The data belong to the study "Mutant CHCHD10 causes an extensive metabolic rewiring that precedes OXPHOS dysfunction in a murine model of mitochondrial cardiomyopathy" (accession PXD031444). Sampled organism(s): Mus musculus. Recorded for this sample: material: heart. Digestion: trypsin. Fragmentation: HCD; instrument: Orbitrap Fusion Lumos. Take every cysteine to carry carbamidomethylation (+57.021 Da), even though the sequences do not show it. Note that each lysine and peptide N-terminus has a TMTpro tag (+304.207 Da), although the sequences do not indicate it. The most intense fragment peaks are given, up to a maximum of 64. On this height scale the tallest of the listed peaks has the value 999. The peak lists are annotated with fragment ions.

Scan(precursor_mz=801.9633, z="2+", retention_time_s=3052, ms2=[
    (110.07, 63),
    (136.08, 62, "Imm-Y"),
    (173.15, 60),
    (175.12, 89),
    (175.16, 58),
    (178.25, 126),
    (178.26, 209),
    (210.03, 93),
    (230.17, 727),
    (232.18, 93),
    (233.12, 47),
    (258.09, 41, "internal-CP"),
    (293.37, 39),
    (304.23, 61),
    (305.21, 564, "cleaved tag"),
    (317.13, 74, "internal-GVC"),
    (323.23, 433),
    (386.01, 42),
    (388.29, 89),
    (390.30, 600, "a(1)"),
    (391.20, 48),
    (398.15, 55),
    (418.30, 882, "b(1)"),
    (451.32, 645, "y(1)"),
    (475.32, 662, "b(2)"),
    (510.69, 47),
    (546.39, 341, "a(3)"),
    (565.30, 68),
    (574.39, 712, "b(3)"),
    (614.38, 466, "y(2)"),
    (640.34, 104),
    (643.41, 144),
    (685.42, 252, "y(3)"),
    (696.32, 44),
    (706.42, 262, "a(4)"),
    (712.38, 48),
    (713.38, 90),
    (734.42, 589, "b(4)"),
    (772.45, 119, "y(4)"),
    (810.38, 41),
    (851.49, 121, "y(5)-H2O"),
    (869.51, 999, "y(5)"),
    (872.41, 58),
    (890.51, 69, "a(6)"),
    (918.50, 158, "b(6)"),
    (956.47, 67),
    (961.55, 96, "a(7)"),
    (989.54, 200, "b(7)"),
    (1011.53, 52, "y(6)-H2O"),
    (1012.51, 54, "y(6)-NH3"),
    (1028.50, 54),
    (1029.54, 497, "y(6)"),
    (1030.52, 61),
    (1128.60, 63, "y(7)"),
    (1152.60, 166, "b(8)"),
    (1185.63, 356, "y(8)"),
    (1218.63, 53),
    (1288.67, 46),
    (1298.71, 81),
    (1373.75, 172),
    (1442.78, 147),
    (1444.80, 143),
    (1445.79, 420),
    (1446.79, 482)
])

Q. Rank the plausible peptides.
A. IGVCPSAYK
Confidence in the match: almost certain, 99%
Other possibilities: none found

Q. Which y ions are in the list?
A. y1, y2, y3, y4, y5, y6, y7 and y8.

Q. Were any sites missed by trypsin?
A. None.

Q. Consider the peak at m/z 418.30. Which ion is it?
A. Assignment for m/z 418.30: b(1), i.e. the first residue (I), charge 1+.

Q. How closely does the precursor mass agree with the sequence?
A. A theoretical m/z of 801.9621 puts the error at +1.5 ppm.